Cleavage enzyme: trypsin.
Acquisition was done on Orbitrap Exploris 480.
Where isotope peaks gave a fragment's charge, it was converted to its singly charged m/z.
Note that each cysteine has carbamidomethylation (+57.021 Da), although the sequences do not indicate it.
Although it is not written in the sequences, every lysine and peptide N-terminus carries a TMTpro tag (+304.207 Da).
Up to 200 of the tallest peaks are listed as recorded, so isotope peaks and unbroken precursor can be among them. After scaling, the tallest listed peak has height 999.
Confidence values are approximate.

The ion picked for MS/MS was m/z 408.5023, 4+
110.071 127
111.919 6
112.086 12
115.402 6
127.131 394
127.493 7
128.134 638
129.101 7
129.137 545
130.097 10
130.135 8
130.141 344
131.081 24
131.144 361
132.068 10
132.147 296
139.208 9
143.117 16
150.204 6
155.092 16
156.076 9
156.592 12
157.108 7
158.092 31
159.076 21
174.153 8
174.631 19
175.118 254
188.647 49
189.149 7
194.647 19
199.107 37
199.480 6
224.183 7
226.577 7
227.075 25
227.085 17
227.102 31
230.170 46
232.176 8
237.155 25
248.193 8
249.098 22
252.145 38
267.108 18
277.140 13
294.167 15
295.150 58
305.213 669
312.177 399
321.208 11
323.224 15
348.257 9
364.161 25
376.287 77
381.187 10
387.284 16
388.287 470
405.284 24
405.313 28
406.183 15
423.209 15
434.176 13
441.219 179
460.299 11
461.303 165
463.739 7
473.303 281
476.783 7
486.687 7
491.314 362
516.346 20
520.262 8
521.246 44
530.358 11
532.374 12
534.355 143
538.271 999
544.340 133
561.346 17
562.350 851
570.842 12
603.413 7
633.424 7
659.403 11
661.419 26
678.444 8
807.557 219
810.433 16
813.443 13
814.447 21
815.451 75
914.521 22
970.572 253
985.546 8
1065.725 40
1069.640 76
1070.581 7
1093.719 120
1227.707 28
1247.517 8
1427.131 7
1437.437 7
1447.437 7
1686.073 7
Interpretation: VSAVKPEHR
Est. probability: 99%
Runners-up: none
PTMs: only the fixed ones; Formula: C60[13C]14H125N17[15N]4O19; Theoretical neutral mass: 1629.9812 Da; Intensity explained: 83%; Backbone bonds with an ion: 8 of 8; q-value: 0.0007
What each peak is:
* 538.271 = y4+
* 562.350 = b3+
* 305.213 = tag ion
* 128.134 = tag reporter
* 129.137 = tag reporter
* 312.177 = y2+
* 127.131 = tag reporter
* 491.314 = b2+
* 131.144 = tag reporter
* 130.141 = tag reporter
* 132.147 = tag reporter
* 473.303 = b2-H2O+
* 175.118 = y1+
* 970.572 = y5+
* 441.219 = y3+
* 534.355 = a3+
* 544.340 = b3-H2O+
* 110.071 = H immonium
* 1093.719 = b5+
* 376.287 = a1+
* 1069.640 = y6+
* 295.150 = y2-NH3+
* 521.246 = y4-NH3+
* 1065.725 = a5+
* 199.107 = internal PE-CO
* 158.092 = y1-NH3+
* 227.102 = internal PE
* 1227.707 = y8+
* 661.419 = b4+
* 364.161 = internal PEH
* 131.081 = internal SA-CO
* 249.098 = internal EH-H2O
* 159.076 = internal SA
* 267.108 = internal EH
* 423.209 = y3-H2O+
* 294.167 = y2-H2O+
* 532.374 = internal VK
* 156.592 = y2++
* 570.842 = y7++
* 112.086 = R-NH3 immonium
* 659.403 = internal KPE
* 530.358 = internal KP
* 130.135 = tag reporter
* 520.262 = y4-H2O+
* 157.108 = y1-H2O+
* 633.424 = a4+
* 476.783 = y5-H2O++
* 603.413 = internal AVK